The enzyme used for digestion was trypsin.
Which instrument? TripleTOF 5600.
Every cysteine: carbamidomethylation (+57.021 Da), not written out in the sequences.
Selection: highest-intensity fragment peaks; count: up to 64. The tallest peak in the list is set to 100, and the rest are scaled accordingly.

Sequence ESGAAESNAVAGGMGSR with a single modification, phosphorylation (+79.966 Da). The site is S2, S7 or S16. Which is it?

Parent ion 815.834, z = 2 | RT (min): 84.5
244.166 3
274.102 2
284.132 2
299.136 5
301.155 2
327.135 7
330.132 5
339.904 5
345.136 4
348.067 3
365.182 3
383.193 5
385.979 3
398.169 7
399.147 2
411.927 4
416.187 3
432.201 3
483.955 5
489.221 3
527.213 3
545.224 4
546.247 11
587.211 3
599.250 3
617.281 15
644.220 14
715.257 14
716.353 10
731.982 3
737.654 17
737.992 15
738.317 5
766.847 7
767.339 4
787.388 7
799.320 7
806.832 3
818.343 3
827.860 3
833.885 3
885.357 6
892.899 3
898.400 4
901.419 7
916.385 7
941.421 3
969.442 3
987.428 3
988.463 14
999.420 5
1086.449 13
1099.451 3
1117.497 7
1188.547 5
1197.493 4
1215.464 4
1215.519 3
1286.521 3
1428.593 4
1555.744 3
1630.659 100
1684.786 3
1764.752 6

S16, not S7, is consistent with y6 at 644.220, y7 at 715.257 and b10 at 916.385. Localization to S16 is in line with y6 at 644.220, y7 at 715.257 and y11 at 1086.449; localization to S2 is not. The site is S16, and the peptide is written ESGAAESNAVAGGMGS[Phospho]R.

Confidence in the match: 90%
Peak assignments: 274.102 [b3]; 327.135 [b4-18]; 345.136 [b4]; 398.169 [b5-18]; 399.147 [y3]; 432.201 [y4-98]; 489.221 [y5-98]; 527.213 [b6-18]; 545.224 [b6]; 546.247 [y6-98]; 587.211 [y5]; 599.250 [y12-18^2]; 617.281 [y7-98]; 644.220 [y6]; 715.257 [y7]; 716.353 [y8-98]; 766.847 [precursor-98^2]; 787.388 [y9-98]; 799.320 [b9-18]; 806.832 [precursor-18^2]; 885.357 [y9]; 898.400 [b10-18]; 901.419 [y10-98]; 916.385 [b10]; 969.442 [b11-18]; 987.428 [b11]; 988.463 [y11-98]; 999.420 [y10]; 1086.449 [y11]; 1117.497 [y12-98]; 1188.547 [y13-98]; 1197.493 [y12-18]; 1215.464 [y12]; 1286.521 [y13]